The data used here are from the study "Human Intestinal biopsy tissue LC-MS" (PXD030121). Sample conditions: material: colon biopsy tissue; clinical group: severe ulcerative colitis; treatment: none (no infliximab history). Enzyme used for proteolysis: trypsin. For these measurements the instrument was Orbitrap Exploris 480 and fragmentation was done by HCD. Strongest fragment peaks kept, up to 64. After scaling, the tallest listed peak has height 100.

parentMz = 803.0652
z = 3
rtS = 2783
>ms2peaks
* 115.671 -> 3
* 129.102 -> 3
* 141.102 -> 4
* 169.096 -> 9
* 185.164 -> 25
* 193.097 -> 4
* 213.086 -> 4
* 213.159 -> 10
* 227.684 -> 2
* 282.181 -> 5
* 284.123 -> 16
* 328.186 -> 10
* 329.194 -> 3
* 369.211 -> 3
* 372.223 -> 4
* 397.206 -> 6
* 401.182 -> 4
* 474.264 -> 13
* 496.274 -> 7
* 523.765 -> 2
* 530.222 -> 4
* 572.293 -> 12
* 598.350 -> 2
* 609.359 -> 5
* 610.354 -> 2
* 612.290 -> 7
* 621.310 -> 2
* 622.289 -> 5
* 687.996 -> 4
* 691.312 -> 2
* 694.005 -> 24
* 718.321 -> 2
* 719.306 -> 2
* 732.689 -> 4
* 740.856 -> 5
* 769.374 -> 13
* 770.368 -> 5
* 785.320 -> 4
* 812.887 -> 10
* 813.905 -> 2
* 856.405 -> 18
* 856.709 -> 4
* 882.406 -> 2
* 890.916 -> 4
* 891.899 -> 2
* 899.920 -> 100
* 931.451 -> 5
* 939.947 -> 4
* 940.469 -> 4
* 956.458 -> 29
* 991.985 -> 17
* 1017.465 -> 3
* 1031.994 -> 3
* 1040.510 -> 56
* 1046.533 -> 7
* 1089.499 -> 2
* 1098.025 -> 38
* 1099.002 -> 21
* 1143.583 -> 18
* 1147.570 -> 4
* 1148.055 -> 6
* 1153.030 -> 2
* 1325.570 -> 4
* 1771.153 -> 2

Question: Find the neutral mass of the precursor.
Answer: Take the m/z, subtract 1.00728, multiply what remains by 3, and you get 2406.174 Da.

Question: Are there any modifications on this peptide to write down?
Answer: The answer is no.

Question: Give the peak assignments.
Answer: y4 at 474.264 | y13^2 at 740.856 | y14^2 at 769.374 | y15^2 at 812.887 | y16^2 at 856.405 | y17^2 at 899.920 | y18^2 at 956.458 | y19^2 at 991.985 | y20^2 at 1040.510 | y20^3 at 694.005 | y21^2 at 1098.025 | y22^2 at 1147.570 | b2 at 213.159 | b3 at 328.186 | b5 at 496.274 | b6 at 609.359 | b20^2 at 1031.994 | y17-H2O^2 at 890.916 | y21-NH3^2 at 1089.499 | a2 at 185.164 | internal PA-CO at 141.102 | internal PA at 169.096 | internal DP at 213.086 | internal PAI at 282.181 | internal DPA at 284.123 | internal PAIS at 369.211 | internal DPAI at 397.206

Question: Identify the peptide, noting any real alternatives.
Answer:
#1 IVDPAISSSGPAGSYRPYDEGLR (confident, 99%)